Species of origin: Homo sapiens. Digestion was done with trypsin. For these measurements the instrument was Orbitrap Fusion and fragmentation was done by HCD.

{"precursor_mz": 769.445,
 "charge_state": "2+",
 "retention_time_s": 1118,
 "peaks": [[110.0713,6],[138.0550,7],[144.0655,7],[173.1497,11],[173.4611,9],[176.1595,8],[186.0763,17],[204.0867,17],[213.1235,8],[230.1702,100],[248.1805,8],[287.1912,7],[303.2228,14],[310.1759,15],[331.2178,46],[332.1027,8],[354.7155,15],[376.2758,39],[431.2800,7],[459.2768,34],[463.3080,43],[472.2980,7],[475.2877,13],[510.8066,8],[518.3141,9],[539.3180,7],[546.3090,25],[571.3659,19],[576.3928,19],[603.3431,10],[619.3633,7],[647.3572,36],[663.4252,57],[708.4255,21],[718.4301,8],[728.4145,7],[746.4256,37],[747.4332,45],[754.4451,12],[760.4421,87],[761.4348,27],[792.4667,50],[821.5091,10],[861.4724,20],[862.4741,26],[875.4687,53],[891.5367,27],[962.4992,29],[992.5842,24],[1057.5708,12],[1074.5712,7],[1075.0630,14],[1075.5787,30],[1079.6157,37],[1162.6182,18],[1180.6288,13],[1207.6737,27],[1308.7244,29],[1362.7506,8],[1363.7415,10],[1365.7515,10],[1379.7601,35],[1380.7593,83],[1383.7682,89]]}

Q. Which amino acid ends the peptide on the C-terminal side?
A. Lysine (K).

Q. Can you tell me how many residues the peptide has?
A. 10 amino acid residues.

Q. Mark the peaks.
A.
  230.1702 intact tag
  303.2228 a1
  331.2178 b1
  376.2758 y1
  431.2800 a2
  459.2768 b2
  463.3080 y2
  518.3141 a3
  546.3090 b3
  576.3928 y3
  619.3633 a4
  647.3572 b4
  663.4252 y4
  718.4301 a5
  728.4145 b5-H2O
  746.4256 b5
  760.4421 precursor-H2O++
  792.4667 y5
  875.4687 b6
  891.5367 y6
  962.4992 b7
  992.5842 y7
  1057.5708 b8-H2O
  1075.5787 b8
  1079.6157 y8
  1162.6182 b9
  1207.6737 y9

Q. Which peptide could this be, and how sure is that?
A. [TMT6plex]-TQSTVESLSK[TMT6plex]
Confidence: firm

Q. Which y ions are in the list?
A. y1, y2, y3, y4, y5, y6, y7, y8 and y9.

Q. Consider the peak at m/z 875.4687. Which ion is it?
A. The peak at m/z 875.4687 belongs to b6, i.e. the first 6 residues (TQSTVE), charge 1+.

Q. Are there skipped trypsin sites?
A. No missed cleavages.

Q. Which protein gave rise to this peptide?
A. Glycerol kinase 3 (GK3, Q14409), residues 119 to 128 (not unique: other genes encoding it, 1).